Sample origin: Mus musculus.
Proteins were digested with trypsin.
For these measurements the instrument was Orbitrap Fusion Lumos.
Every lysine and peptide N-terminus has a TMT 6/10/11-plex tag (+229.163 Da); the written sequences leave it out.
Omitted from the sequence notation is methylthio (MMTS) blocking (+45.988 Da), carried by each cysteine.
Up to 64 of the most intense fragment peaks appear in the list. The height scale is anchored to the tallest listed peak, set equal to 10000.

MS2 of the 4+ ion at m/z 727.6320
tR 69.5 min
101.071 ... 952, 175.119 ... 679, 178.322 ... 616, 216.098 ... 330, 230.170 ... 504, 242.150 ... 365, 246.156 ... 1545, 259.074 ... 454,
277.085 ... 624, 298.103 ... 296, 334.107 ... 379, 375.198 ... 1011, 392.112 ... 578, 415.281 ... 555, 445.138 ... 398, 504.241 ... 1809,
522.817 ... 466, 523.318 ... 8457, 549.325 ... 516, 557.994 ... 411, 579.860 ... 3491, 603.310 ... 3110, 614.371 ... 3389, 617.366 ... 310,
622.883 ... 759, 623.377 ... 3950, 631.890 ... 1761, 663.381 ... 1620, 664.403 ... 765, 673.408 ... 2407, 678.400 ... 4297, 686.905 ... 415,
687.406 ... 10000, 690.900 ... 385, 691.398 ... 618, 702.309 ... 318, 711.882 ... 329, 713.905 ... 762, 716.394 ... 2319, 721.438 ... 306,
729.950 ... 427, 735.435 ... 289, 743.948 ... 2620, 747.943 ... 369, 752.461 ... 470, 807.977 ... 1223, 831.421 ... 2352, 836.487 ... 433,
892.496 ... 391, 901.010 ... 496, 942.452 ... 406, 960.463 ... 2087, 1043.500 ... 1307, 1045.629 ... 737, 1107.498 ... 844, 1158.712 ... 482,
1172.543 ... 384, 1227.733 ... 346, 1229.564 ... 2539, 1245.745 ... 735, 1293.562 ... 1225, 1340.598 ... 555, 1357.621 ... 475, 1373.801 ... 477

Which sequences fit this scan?
1) KLETDISQIQGEM(ox)EDIVQ(deam)EAR, probability 0.99

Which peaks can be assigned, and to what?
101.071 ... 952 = Q immonium, 175.119 ... 679 = y1, 178.322 ... 616 = n/a, 216.098 ... 330 = int(SQ), 230.170 ... 504 = whole tag, 242.150 ... 365 = int(QI), 246.156 ... 1545 = y2, 259.074 ... 454 = int(EM(ox)-H2O),
277.085 ... 624 = int(EM(ox)), 298.103 ... 296 = n/a, 334.107 ... 379 = int(GEM(ox)), 375.198 ... 1011 = y3, 392.112 ... 578 = int(M(ox)ED), 415.281 ... 555 = b3++, 445.138 ... 398 = n/a, 504.241 ... 1809 = y4,
522.817 ... 466 = n/a, 523.318 ... 8457 = b5++, 549.325 ... 516 = n/a, 557.994 ... 411 = n/a, 579.860 ... 3491 = b6++, 603.310 ... 3110 = y5, 614.371 ... 3389 = b7-H2O++, 617.366 ... 310 = n/a,
622.883 ... 759 = n/a, 623.377 ... 3950 = b7++, 631.890 ... 1761 = n/a, 663.381 ... 1620 = n/a, 664.403 ... 765 = n/a, 673.408 ... 2407 = n/a, 678.400 ... 4297 = b8-H2O++, 686.905 ... 415 = n/a,
687.406 ... 10000 = b8++, 690.900 ... 385 = n/a, 691.398 ... 618 = n/a, 702.309 ... 318 = y12-H2O++, 711.882 ... 329 = n/a, 713.905 ... 762 = n/a, 716.394 ... 2319 = y6, 721.438 ... 306 = n/a,
729.950 ... 427 = n/a, 735.435 ... 289 = b9-NH3++, 743.948 ... 2620 = b9++, 747.943 ... 369 = n/a, 752.461 ... 470 = n/a, 807.977 ... 1223 = b10++, 831.421 ... 2352 = y7, 836.487 ... 433 = b11++,
892.496 ... 391 = b12-NH3++, 901.010 ... 496 = b12++, 942.452 ... 406 = y8-H2O, 960.463 ... 2087 = y8, 1043.500 ... 1307 = y9-CH4SO, 1045.629 ... 737 = b5, 1107.498 ... 844 = y9, 1158.712 ... 482 = b6,
1172.543 ... 384 = y10-CH4SO, 1227.733 ... 346 = b7-H2O, 1229.564 ... 2539 = y11-CH4SO, 1245.745 ... 735 = b7, 1293.562 ... 1225 = y11, 1340.598 ... 555 = n/a, 1357.621 ... 475 = y12-CH4SO, 1373.801 ... 477 = b8

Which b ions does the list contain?
b3, b5, b6, b7, b8, b9, b10, b11 and b12.

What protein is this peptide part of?
Myosin-2 (Myh2, G3UW82), residues 1736 to 1756; the same sequence is also encoded elsewhere (other genes: 2).

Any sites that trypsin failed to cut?
Uncut after K1; total 1.